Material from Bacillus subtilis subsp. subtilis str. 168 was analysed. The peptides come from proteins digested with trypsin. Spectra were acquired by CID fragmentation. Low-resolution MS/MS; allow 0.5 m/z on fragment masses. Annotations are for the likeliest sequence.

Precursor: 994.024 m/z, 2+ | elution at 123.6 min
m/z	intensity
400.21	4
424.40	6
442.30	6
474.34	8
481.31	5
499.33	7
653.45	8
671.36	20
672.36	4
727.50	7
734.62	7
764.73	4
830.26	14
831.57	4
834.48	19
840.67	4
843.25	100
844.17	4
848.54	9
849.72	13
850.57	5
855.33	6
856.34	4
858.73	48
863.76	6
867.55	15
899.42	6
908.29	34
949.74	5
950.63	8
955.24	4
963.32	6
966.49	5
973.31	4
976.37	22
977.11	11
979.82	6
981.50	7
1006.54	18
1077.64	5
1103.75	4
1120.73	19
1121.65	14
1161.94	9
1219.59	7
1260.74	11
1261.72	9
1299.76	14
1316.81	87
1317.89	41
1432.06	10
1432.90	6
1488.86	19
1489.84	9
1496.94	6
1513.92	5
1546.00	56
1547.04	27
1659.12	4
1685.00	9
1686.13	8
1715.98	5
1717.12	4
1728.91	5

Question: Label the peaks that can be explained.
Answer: 474.34 [y4]; 734.62 [y6 +FI]; 848.54 [y7 +N]; 949.74 [y8 +T]; 1006.54 [y9 +G]; 1120.73 [y10 +N]; 1219.59 [y11 +V]; 1316.81 [y12 +P]; 1432.06 [y13 +D]; 1488.86 [y14 +G]; 1546.00 [y15 +G]; 1659.12 [y16 +I]; 830.26 [y16(2+)]; 1715.98 [y17 +G]; 858.73 [y17(2+)]; 908.29 [y18(2+) +V]; 442.30 [b5]; 499.33 [b6 +G]; 671.36 [b8 +GD]; 867.55 [b10 +PV]; 981.50 [b11 +N]; 1513.92 [b16]; 831.57 [y7-17]; 1103.75 [y10-17]; 1299.76 [y12-17]; 424.40 [b5-18]; 481.31 [b6-18]; 653.45 [b8-18]; 1496.94 [b16-17]; 849.72 [y17-18(2+) or b10-18]; 672.36 [b8+i]; 1317.89 [y12+i]; 1432.90 [y13+i]; 1489.84 [y14+i]; 1547.04 [y15+i]; 1717.12 [y17+i]

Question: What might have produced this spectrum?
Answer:
#1 TAVGIGGDPVNGTNFIDVLK (confidence 99%)

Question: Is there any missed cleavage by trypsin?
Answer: No.

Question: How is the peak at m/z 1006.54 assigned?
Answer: Ion: y9. m/z: 1006.54. Corresponds to the last 9 residues (GTNFIDVLK), charge 1+.

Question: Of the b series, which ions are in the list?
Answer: b5, b6, b8, b10, b11 and b16.

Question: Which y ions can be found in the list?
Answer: y4, y6, y7, y8, y9, y10, y11, y12, y13, y14, y15, y16, y17 and y18.